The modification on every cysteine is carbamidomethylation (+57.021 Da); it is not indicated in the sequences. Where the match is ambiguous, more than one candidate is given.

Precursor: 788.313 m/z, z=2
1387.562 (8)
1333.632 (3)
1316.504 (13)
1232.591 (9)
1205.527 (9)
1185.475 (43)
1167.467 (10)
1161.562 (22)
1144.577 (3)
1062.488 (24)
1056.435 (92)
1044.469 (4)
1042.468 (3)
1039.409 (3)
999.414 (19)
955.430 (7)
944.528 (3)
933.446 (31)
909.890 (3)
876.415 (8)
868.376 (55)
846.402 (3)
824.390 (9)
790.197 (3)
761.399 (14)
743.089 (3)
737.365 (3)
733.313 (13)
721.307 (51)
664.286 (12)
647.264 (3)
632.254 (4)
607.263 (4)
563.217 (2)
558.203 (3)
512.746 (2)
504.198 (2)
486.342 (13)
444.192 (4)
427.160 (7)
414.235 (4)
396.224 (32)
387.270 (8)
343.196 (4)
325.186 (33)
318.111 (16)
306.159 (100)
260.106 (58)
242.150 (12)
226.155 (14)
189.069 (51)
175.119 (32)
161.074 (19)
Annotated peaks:
  161.07 a2
  175.12 y1
  189.07 b2
  260.11 b3
  306.16 y2
  318.11 int MEG
  607.26 y4
  647.26 y5-NH3
  664.29 y5
  721.31 y6
  868.38 y7
  999.41 y8
  1039.41 y9-NH3
  1056.44 y9
  1167.47 y10-H2O
  1185.48 y10
  1387.56 y12
Proposed sequence: GMAMEGMFGGWDMR
ID confidence: 99%
PTMs: none
Molecular formula: C66H98N18O19S4
Backbone bonds with an ion: 11 of 13
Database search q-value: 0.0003
From protein: Vitronectin (LOC106581031, A0A1S3NSE7)
Protein positions: 556-569
Neutral mass: 1574.611 Da

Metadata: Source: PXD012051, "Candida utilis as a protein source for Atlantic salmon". The sample originates from Salmo salar. Conditions of this sample: material: blood plasma. Digestion enzyme: trypsin. The peptides were measured on Q Exactive.